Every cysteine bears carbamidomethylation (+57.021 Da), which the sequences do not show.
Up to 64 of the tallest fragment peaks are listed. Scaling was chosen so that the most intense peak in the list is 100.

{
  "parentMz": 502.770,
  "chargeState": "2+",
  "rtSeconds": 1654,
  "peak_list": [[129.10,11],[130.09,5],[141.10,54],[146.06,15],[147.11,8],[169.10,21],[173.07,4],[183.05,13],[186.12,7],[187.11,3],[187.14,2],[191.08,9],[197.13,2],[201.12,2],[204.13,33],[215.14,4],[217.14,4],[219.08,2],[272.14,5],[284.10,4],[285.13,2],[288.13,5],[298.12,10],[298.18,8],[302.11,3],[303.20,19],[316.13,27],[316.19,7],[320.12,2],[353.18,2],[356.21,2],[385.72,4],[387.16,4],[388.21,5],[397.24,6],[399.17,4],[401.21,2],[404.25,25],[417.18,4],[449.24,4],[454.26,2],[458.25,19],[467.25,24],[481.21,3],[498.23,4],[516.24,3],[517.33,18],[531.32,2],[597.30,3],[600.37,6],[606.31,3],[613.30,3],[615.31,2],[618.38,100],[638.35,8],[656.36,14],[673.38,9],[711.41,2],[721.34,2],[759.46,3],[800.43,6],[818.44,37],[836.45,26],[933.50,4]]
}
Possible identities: {"APW[+31.9898]TLTVGK": 0.90}
Calculated mass: 1003.5338 Da
Share of listed intensity explained: 75%
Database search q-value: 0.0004
Protein: Hypothetical lipoprotein (Fjoh_0405, A5FMX3)
Residues: 143-151
Observed mass: 1003.525 Da
Order not shown by the fragments: none
Interpreted peaks:
y1 147.11
y2 204.13
y3 303.20
y4 404.25
y5 517.33
y6 618.38
y7 836.45
y8 933.50
y8++ 467.25
b2 169.10
b3 387.16
y1-H2O 129.10
y1-NH3 130.09
y2-H2O 186.12
y2-NH3 187.11
y6-H2O 600.37
y7-H2O 818.44
y8-H2O++ 458.25
a2 141.10
int TL-CO 187.14
int TL-H2O 197.13
int TV 201.12
int TL 215.14
int PW[+31.9898]-CO 288.13
int TLT-H2O 298.18
int W[+31.9898]T-H2O 302.11
int PW[+31.9898] 316.13
int TLT 316.19
int W[+31.9898]T 320.12
int PW[+31.9898]T-H2O 399.17
int PW[+31.9898]T 417.18

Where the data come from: The sample was prepared from Flavobacterium johnsoniae UW101. Sample details: strain: UW101; material: soluble fraction; extract: SDS-PAGE gel bands, trypsin digest. The digesting enzyme was trypsin. Data were collected on Orbitrap Fusion Lumos.